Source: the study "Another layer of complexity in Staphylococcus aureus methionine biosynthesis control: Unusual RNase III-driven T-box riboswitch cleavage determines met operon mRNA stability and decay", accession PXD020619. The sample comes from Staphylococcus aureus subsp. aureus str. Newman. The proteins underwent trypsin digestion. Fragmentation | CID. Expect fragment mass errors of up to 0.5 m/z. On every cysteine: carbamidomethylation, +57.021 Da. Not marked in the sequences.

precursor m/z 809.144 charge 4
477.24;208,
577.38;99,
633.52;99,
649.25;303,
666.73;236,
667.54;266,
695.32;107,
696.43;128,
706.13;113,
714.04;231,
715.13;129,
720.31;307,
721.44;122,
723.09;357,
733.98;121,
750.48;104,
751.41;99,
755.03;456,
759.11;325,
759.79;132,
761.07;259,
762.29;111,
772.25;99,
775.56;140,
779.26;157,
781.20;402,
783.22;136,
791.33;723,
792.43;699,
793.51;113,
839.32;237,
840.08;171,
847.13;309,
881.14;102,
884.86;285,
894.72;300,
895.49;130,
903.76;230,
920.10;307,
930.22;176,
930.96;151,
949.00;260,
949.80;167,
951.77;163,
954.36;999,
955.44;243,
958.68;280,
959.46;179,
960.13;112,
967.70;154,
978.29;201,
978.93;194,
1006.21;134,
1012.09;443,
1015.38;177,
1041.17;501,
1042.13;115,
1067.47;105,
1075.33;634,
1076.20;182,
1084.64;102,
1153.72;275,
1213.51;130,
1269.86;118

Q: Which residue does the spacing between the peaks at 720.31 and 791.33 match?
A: The distance between the peaks is 71.02, which fits the residue mass of alanine (A), 71.04.

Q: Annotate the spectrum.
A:
477.24  y4
649.25  y6 +GD
720.31  y7 +A
791.33  y8 +A
954.36  y9 +Y
1067.47  y10 +I
839.32  y15^2
967.70  y17^2 +QQ
1041.17  y18^2 +F
1269.86  y22^2
847.13  y22^3
1012.09  y27^3
696.43  b7
577.38  b11^2
1015.38  b18^2
723.09  b19^3 +H
920.10  b25^3
721.44  y7 13C
955.44  y9 13C

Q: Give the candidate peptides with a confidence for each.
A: LSTSGHILTNEFQQTEDKHIYAAGDCIGK [99%]